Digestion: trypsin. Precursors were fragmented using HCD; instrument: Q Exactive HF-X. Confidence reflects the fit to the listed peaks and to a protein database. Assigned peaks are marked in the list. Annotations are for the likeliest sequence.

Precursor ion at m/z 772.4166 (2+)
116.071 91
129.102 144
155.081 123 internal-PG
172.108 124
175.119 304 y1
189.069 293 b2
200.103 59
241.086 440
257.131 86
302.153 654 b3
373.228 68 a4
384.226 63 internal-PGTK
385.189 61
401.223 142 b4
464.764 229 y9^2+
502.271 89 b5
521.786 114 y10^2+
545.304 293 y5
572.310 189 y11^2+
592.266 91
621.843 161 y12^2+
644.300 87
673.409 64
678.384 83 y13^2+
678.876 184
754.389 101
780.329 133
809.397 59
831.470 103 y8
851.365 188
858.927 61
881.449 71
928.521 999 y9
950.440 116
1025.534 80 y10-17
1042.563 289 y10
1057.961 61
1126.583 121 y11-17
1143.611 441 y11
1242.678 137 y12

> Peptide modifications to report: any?
No modification to report.

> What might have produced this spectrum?
GMIVTNPGTKPSSVR - very high

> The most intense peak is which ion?
The signal at m/z 928.521 is annotated y9: the last 9 residues (PGTKPSSVR), charge 1+.

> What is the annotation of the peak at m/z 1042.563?
m/z 1042.563 corresponds to y10, i.e. the last 10 residues (NPGTKPSSVR), charge 1+.

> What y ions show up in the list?
y1, y5, y8, y9, y10, y11, y12 and y13.